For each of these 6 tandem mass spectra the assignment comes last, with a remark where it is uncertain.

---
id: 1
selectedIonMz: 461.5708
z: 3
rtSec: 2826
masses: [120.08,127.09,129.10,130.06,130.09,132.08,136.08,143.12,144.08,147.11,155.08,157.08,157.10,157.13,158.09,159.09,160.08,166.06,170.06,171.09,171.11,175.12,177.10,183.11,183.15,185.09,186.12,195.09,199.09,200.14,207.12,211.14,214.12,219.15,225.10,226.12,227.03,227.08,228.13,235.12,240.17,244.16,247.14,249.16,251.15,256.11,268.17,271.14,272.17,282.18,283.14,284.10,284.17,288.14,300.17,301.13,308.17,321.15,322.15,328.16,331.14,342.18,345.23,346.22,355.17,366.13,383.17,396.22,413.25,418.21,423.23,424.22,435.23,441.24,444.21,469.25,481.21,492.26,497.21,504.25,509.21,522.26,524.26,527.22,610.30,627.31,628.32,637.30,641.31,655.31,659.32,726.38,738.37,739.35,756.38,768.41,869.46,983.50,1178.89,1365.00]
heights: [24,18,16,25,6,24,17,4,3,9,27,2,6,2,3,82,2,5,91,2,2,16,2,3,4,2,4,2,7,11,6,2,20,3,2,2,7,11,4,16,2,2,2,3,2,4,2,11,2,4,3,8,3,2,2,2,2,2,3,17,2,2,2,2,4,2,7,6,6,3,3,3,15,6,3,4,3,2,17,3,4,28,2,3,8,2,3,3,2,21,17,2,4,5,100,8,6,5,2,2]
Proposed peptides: {"WGGVNIPHSPYR": "99%"}
Taxon: Homo sapiens; Stretches of unproven order: W1-G3, P10-Y11
Peak assignments:
m/z 136.08: immonium Y
m/z 158.09: y1-NH3+
m/z 159.09: immonium W
m/z 175.12: y1+
m/z 214.12: internal GGV
m/z 271.14: internal GVN
m/z 301.13: b3+
m/z 321.15: y2-NH3+
m/z 322.15: internal PHS
m/z 328.16: internal GGVN
m/z 418.21: y3-NH3+
m/z 435.23: y3+
m/z 492.26: y8++
m/z 497.21: b5-NH3+
m/z 504.25: y4-H2O+
m/z 522.26: y4+
m/z 610.30: b6-NH3+
m/z 641.31: y5-H2O+
m/z 659.32: y5+
m/z 738.37: y6-H2O+
m/z 739.35: y6-NH3+
m/z 756.38: y6+
m/z 869.46: y7+
m/z 983.50: y8+

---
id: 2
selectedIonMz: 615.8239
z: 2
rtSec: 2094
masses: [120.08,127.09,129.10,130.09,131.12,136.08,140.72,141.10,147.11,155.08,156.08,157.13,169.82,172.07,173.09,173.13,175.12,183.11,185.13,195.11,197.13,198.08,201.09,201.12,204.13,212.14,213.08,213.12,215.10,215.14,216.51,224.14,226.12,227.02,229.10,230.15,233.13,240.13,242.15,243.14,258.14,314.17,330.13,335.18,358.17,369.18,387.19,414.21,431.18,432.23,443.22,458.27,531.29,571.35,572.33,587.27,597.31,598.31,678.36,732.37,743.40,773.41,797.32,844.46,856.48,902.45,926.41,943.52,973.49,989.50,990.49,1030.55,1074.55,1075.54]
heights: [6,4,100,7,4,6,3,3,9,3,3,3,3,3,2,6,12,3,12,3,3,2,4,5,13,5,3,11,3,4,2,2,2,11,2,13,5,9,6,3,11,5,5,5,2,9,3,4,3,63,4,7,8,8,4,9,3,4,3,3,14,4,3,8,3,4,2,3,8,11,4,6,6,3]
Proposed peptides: {"(+57.02)-VTEAEIVPMGK": "90%"}
Taxon: Homo sapiens; Stretches of unproven order: none
Peak assignments:
m/z 129.10: a1+
m/z 130.09: y1-NH3+
m/z 147.11: y1+
m/z 173.09: internal EA-CO
m/z 197.13: internal VP
m/z 201.09: internal EA
m/z 204.13: y2+
m/z 229.10: internal PM
m/z 230.15: a2+
m/z 240.13: b2-H2O+
m/z 258.14: b2+
m/z 314.17: internal AEI
m/z 330.13: internal EAE
m/z 335.18: y3+
m/z 369.18: b3-H2O+
m/z 387.19: b3+
m/z 414.21: y8-NH3++
m/z 431.18: internal TEAE
m/z 432.23: y4+
m/z 531.29: y5+
m/z 587.27: b5+
m/z 773.41: y7+
m/z 844.46: y8+
m/z 973.49: y9+
m/z 1074.55: y10+

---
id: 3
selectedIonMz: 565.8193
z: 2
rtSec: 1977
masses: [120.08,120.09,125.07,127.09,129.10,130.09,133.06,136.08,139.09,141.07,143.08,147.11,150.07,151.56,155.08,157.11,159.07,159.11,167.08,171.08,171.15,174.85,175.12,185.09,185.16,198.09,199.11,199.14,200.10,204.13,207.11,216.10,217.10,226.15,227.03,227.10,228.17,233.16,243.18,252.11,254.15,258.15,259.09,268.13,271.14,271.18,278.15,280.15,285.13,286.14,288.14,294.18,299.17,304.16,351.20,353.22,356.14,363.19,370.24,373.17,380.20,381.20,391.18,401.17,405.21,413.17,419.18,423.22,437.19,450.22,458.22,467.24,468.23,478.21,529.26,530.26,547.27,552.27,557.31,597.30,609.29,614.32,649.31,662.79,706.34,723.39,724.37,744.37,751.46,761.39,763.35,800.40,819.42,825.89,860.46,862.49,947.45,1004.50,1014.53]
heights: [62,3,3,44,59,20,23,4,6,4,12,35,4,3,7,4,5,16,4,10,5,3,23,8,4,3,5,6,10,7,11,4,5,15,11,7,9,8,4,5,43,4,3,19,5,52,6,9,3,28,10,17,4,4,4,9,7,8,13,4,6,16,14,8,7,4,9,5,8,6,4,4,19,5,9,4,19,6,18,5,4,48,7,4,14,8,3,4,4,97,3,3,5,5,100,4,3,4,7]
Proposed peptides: {"VK(+43.01)VFGPGVER": "70%", "(+43.01)-VKVFGPGVER": "20%"}
Taxon: Homo sapiens
Peak assignments, taking the likeliest candidate:
m/z 120.08: immonium F
m/z 127.09: internal GP-CO
m/z 155.08: internal GP
m/z 157.11: y1-H2O+
m/z 175.12: y1+
m/z 243.18: a2+
m/z 254.15: b2-NH3+
m/z 268.13: internal GVE-H2O
m/z 271.18: b2+
m/z 286.14: internal GVE
m/z 304.16: y2+
m/z 353.22: b3-NH3+
m/z 370.24: b3+
m/z 381.20: y7++
m/z 557.31: y5+
m/z 597.30: y6-NH3+
m/z 614.32: y6+
m/z 744.37: y7-NH3+
m/z 761.39: y7+
m/z 860.46: y8+
m/z 1014.53: y9-NH3+

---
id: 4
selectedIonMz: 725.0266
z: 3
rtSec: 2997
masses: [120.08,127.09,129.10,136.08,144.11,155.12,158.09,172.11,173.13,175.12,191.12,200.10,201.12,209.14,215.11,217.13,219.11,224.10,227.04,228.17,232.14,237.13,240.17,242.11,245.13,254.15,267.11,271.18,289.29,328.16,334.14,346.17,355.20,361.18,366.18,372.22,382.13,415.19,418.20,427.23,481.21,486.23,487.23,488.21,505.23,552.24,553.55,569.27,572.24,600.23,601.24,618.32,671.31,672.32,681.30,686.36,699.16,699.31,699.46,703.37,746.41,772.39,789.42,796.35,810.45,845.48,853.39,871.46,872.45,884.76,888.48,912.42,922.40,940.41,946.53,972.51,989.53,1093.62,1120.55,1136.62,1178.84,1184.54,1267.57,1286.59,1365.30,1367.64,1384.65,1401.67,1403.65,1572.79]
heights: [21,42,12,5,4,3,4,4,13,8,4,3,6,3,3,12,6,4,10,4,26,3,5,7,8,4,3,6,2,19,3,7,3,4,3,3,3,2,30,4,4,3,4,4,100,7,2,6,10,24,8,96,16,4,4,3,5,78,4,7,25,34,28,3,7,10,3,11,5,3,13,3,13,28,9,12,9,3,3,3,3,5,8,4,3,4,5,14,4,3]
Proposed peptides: {"FADEHVPGSPFTVK(+43.01)ISGEGR": "90%"}
Taxon: Homo sapiens; Stretches of unproven order: F1-A2, E4-H5
Peak assignments:
m/z 120.08: immonium F
m/z 158.09: y1-NH3+
m/z 173.13: internal TV-CO
m/z 175.12: y1+
m/z 191.12: a2+
m/z 201.12: internal TV
m/z 209.14: internal HV-CO
m/z 215.11: y2-NH3+
m/z 217.13: internal PF-CO
m/z 219.11: b2+
m/z 224.10: internal PGS-H2O
m/z 232.14: y2+
m/z 237.13: internal HV
m/z 242.11: internal PGS
m/z 245.13: internal PF
m/z 254.15: internal VPG
m/z 267.11: internal EH
m/z 271.18: internal VK(+43.01)
m/z 328.16: internal PFT-H2O
m/z 334.14: b3+
m/z 346.17: internal PFT
m/z 361.18: y3+
m/z 372.22: internal TVK(+43.01)
m/z 382.13: internal DEH
m/z 418.20: y4+
m/z 481.21: internal DEHV
m/z 486.23: internal PGSPF
m/z 487.23: y5-H2O+
m/z 488.21: y5-NH3+
m/z 505.23: y5+
m/z 572.24: a5+
m/z 600.23: b5+
m/z 618.32: y6+
m/z 671.31: a6+
m/z 681.30: b6-H2O+
m/z 699.31: b6+
m/z 772.39: y7-NH3+
m/z 789.42: y7+
m/z 796.35: b7+
m/z 853.39: b8+
m/z 871.46: y8-NH3+
m/z 888.48: y8+
m/z 912.42: a9+
m/z 922.40: b9-H2O+
m/z 940.41: b9+
m/z 972.51: y9-NH3+
m/z 989.53: y9+
m/z 1136.62: y10+
m/z 1184.54: b11+
m/z 1267.57: b12-H2O+
m/z 1384.65: b13+

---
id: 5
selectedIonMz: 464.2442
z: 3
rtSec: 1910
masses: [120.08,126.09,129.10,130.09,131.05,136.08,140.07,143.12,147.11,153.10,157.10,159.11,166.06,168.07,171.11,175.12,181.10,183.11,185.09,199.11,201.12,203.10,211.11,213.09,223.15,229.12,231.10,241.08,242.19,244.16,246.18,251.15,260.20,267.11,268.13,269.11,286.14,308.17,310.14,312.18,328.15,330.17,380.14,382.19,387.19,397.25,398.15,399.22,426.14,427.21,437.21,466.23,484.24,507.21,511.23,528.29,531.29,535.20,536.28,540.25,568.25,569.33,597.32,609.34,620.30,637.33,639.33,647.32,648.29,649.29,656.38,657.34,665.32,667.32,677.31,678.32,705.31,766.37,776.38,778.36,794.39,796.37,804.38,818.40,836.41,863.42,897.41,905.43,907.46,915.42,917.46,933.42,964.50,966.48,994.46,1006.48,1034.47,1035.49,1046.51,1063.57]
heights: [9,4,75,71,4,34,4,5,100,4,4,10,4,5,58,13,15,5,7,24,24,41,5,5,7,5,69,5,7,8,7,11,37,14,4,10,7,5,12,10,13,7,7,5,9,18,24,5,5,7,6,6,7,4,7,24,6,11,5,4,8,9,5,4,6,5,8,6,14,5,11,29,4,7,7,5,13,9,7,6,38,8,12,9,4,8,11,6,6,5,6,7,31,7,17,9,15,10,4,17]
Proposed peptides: {"PTEVGLHEMHIK": "99%"}
Taxon: Homo sapiens; Stretches of unproven order: P1-T2
Peak assignments:
m/z 129.10: y1-H2O+
m/z 130.09: y1-NH3+
m/z 147.11: y1+
m/z 157.10: internal VG
m/z 171.11: a2+
m/z 181.10: b2-H2O+
m/z 199.11: b2+
m/z 201.12: internal EV-CO
m/z 203.10: internal TE-CO
m/z 211.11: internal EV-H2O
m/z 213.09: internal TE-H2O
m/z 223.15: internal LH-CO
m/z 229.12: internal EV
m/z 231.10: internal TE
m/z 242.19: y2-H2O+
m/z 251.15: internal LH
m/z 260.20: y2+
m/z 268.13: internal EVG-H2O
m/z 269.11: internal MH
m/z 286.14: internal EVG
m/z 308.17: internal GLH
m/z 310.14: b3-H2O+
m/z 328.15: b3+
m/z 330.17: internal TEV
m/z 380.14: internal HEM-H2O
m/z 382.19: internal MHI
m/z 387.19: internal TEVG
m/z 397.25: y3+
m/z 398.15: internal HEM
m/z 399.22: internal EVGL
m/z 437.21: internal GLHE
m/z 466.23: b5-H2O+
m/z 484.24: b5+
m/z 511.23: internal LHEM
m/z 528.29: y4+
m/z 535.20: internal HEMH
m/z 597.32: b6+
m/z 639.33: y5-H2O+
m/z 657.34: y5+
m/z 776.38: y6-H2O+
m/z 794.39: y6+
m/z 863.42: b8+
m/z 964.50: y8+
m/z 994.46: b9+
m/z 1063.57: y9+

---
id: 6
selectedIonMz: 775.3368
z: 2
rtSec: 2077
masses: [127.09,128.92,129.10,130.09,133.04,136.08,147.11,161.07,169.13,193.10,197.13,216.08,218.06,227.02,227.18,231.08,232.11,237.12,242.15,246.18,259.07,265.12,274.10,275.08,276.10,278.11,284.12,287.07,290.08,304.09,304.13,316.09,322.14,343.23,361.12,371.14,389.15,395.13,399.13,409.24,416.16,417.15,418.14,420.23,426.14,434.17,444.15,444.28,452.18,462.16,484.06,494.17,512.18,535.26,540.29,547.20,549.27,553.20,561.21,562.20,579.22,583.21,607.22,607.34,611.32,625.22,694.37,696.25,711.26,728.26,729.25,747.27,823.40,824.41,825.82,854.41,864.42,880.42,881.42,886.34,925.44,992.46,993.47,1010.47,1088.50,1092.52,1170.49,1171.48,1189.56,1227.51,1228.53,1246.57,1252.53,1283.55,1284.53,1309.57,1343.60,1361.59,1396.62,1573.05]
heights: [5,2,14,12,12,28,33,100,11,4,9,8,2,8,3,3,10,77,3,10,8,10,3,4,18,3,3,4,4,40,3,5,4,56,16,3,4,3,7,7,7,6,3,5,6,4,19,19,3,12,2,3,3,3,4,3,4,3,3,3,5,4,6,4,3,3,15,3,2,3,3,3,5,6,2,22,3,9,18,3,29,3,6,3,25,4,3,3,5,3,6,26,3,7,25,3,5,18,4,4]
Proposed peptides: {"(+57.02)-MDGTYAC(+57.02)SYTPVK": "85%", "none of these": "15%"}
Taxon: Homo sapiens; Stretches of unproven order: none
Peak assignments:
m/z 129.10: y1-H2O+
m/z 130.09: y1-NH3+
m/z 133.04: immonium C(cam)
m/z 136.08: immonium Y
m/z 147.11: y1+
m/z 161.07: a1+
m/z 169.13: internal PV-CO
m/z 197.13: internal PV
m/z 237.12: internal TY-CO
m/z 246.18: y2+
m/z 265.12: internal TY
m/z 274.10: internal DGT
m/z 276.10: a2+
m/z 304.09: b2+
m/z 322.14: internal GTY
m/z 343.23: y3+
m/z 361.12: b3+
m/z 395.13: internal YAC(+57.02)
m/z 434.17: a4+
m/z 444.15: b4-H2O+
m/z 444.28: y4+
m/z 462.16: b4+
m/z 512.18: internal C(+57.02)SYT
m/z 607.22: b5-H2O+
m/z 607.34: y5+
m/z 625.22: b5+
m/z 694.37: y6+
m/z 696.25: b6+
m/z 854.41: y7+
m/z 925.44: y8+
m/z 1088.50: y9+
m/z 1189.56: y10+
m/z 1246.57: y11+
m/z 1343.60: y12-H2O+
m/z 1361.59: y12+

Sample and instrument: Origin (species): Homo sapiens. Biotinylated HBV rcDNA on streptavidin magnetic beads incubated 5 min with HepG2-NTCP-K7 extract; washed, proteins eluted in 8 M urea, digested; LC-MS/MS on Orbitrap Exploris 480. Proteins were subjected to digestion with trypsin. Run on Orbitrap Exploris 480, fragmented with HCD.